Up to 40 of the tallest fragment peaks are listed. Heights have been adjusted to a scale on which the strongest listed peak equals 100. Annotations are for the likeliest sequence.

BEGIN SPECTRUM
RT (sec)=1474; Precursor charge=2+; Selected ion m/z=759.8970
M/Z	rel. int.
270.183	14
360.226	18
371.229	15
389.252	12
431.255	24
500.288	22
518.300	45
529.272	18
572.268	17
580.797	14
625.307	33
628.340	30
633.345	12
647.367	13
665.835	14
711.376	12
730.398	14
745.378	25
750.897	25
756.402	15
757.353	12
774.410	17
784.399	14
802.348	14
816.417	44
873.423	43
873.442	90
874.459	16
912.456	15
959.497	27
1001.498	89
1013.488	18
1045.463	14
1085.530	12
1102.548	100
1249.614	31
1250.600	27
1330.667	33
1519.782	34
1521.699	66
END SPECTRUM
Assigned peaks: 360.23 = y4, 431.26 = y5, 745.38 = y8, 816.42 = y9, 873.44 = y10, 1001.50 = y11, 1102.55 = y12, 1249.61 = y13, 625.31 = y13 2+, 270.18 = b3, 518.30 = b5, 774.41 = b8, 959.50 = b10, 1085.53 = y12-NH3, 1330.67 = y14-H2O, 665.84 = y14-H2O 2+, 500.29 = b5-H2O, 628.34 = b6-H2O, 756.40 = b8-H2O, 750.90 = prec-H2O 2+
Call: VAVFTQGANAEAAKAA
ID confidence: confident, 99%
Modifications: none
Monoisotopic mass: 1517.7838 Da
Mass error: -2.9 ppm
Explained intensity: 64%
Cleavages seen: 9 of 15
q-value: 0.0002
Source protein: Large ribosomal subunit protein uL1 (rplA, P0A7L2)
Position in protein: 75-90
Measured neutral mass: 1517.779 Da
Peptide ends: one end was not made by the enzyme
Order not shown by the fragments: V1-V3, N9-A10, A13-A16

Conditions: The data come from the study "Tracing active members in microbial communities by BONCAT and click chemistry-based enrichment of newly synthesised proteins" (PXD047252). Species in the dataset: Saccharomyces cerevisiae and Escherichia coli str. K-12 substr. W3110. Sample details: extract: newly synthesised protein eluate (amino acid-blocked streptavidin beads). The protease used was trypsin. Acquisition was done on Bruker Daltonics timsTOF series.